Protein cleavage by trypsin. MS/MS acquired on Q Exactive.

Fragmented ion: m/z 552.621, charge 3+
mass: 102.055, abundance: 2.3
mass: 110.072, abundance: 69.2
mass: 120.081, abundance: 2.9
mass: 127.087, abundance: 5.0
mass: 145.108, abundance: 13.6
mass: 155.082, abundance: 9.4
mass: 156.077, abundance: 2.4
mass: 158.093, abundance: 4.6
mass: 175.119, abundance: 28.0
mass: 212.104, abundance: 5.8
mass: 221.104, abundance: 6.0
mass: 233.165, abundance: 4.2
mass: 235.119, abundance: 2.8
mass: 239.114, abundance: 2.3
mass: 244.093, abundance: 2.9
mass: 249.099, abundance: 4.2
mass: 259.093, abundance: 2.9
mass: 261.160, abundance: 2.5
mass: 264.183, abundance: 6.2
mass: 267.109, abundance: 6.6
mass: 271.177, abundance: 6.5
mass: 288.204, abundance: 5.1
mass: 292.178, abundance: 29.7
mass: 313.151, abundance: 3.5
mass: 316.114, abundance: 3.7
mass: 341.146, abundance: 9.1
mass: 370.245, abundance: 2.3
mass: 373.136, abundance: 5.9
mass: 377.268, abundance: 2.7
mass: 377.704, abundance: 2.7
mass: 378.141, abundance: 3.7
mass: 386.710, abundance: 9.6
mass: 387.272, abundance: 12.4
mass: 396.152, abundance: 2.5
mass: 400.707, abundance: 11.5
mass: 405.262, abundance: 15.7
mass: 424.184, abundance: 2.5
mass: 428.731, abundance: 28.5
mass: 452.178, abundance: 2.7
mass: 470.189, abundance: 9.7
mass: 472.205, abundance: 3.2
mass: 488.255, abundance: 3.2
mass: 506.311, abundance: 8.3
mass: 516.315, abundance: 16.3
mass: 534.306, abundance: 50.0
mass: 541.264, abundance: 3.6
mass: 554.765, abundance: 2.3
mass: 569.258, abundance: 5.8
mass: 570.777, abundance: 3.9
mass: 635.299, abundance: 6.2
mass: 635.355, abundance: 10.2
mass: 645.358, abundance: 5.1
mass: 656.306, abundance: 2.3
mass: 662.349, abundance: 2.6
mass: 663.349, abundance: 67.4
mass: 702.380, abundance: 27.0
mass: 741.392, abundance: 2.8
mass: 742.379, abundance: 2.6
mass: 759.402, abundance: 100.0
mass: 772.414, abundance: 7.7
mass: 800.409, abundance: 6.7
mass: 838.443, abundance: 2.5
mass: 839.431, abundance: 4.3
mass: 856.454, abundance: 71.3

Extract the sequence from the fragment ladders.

Precursor at m/z 552.621 and 3+, hence neutral mass 1654.841 Da.

Reading the y ions from the C-terminus, with water plus a proton (19.018) as the start:
y1 175.119: +156.101 = R
y2 288.204: +113.085 = L/I
y3 387.272: +99.068 = V
y4 516.315: +129.043 = E
y5 645.358: +129.043 = E
y6 702.380: +57.022 = G
y7 759.402: +57.022 = G
y8 856.454: +97.052 = P
MH+ exceeds the last y ion by 799.39, corresponding to unidentified residues

The b series is read from the N-terminus and starts from a proton (1.007):
b1 292.178: +291.171 = F with the terminal +144.10
b2 405.262: +113.084 = L/I
b3 534.306: +129.044 = E
b4 663.349: +129.043 = E
b5 800.409: +137.060 = H

Record: peptide (itraq4)-FLEEHPGGEEVLR, matched; mass 1654.844 Da, calculated. The masses do not tell L from I, so that choice is not read from the ladders.

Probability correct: 99%
Fragment annotation: 175.119 y1, 288.204 y2, 387.272 y3, 516.315 y4, 645.358 y5, 702.380 y6, 759.402 y7, 856.454 y8, 428.731 y8++, 292.178 b1, 405.262 b2, 534.306 b3, 663.349 b4, 800.409 b5, 400.707 b5++, 570.777 b9++, 635.299 b10++, 158.093 y1-NH3, 271.177 y2-NH3, 370.245 y3-NH3, 741.392 y7-H2O, 742.379 y7-NH3, 838.443 y8-H2O, 839.431 y8-NH3, 488.255 y9-H2O++, 264.183 a1, 377.268 a2, 506.311 a3, 635.355 a4, 772.414 a5, 127.087 internal PG-CO, 155.082 internal PG, 212.104 internal PGG, 235.119 internal HP, 239.114 internal EH-CO, 244.093 internal GGE, 249.099 internal EH-H2O, 259.093 internal EE, 267.109 internal EH, 316.114 internal GEE, 341.146 internal PGGE, 373.136 internal GGEE, 378.141 internal EEH-H2O, 396.152 internal EEH, 470.189 internal PGGEE, 569.258 internal PGGEEV, 102.055 imm. E, 110.072 imm. H, 120.081 imm. F, 145.108 whole tag